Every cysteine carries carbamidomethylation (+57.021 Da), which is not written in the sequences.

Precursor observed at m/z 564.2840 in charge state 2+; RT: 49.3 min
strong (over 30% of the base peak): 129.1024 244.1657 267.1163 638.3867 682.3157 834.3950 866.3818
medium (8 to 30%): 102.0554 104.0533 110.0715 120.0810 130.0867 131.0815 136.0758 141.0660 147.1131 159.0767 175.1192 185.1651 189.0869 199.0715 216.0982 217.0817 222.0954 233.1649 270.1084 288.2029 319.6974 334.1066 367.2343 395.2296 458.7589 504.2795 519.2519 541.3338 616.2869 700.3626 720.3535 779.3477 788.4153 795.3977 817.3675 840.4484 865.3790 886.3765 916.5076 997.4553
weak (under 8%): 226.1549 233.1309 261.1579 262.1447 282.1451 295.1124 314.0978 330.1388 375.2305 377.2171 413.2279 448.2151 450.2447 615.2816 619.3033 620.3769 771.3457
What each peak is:
  147.1131 y1
  244.1657 y2
  541.3338 y5
  638.3867 y6
  319.6974 y6^2+
  840.4484 y8
  159.0767 b2
  129.1024 y1-18
  130.0867 y1-17
  226.1549 y2-18
  620.3769 y6-18
  141.0660 b2-18
  270.1084 b3-18
  866.3818 b9-18
  131.0815 a2
  282.1451 internal-PPS
  395.2296 internal-PPSI
  102.0554 E immonium
Proposed sequence: ASESDPPSIPK
Estimated confidence: 99%
Modifications: none | Formula: C48H78N12O19 | Monoisotopic mass: 1126.5506 Da | Mass error: +2.5 ppm | Bond coverage: 6 of 10 | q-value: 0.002 | Precursor neutral mass: 1126.553 Da

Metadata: The sample comes from Dreissena rostriformis bugensis. Digestive gland lysed in urea/thiourea/CHAPS buffer, sonicated, reduced, alkylated and trypsin-digested in solution; nano-LC on PepMap C18 (50 cm) with 170 min gradient; Q Exactive HF-X data-dependent acquisition, top 15. Experimental condition: material: digestive gland. Digestion enzyme: trypsin. The instrument used was Q Exactive HF-X.